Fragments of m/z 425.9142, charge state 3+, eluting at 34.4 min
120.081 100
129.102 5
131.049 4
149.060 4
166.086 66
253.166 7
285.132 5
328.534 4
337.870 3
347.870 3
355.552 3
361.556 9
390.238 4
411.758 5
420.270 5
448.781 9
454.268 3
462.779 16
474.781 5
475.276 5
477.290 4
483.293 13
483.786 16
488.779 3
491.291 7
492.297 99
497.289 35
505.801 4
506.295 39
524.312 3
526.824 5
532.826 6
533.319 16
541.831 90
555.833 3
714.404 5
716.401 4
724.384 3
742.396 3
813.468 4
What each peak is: y1 +F = 166.086 | b9²⁺ = 462.779 | b10²⁺ +S = 506.295 | b11²⁺ +V = 555.833 | b2-NH3 = 253.166 | b7-NH3²⁺ = 390.238 | b9-NH3²⁺ = 454.268 | b10-H2O²⁺ = 497.289 | imm(F) = 120.081
Match: IRGQRKGAGSVF, probable
Modifications: none
Theoretical neutral mass: 1274.7208 Da
Error: +0.0 ppm
Intensity explained: 44%
Protein: Large ribosomal subunit protein uL2 (RPL8, P62917)
Taxon: Homo sapiens

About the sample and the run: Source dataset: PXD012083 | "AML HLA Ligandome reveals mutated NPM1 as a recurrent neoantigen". The sample originates from Homo sapiens. Cell lysis, HLA class I capture with W6/32 or HLA-DR capture with L243 on Protein A Sepharose, acetic acid elution, MWCO filtration, C18 StageTip desalting; nanoLC-MS/MS on in-house C18 columns, Orbitrap Elite (patients) or Fusion Lumos (cell lines). The peptides were not produced by a protease digestion step. Fragment ions were generated by HCD.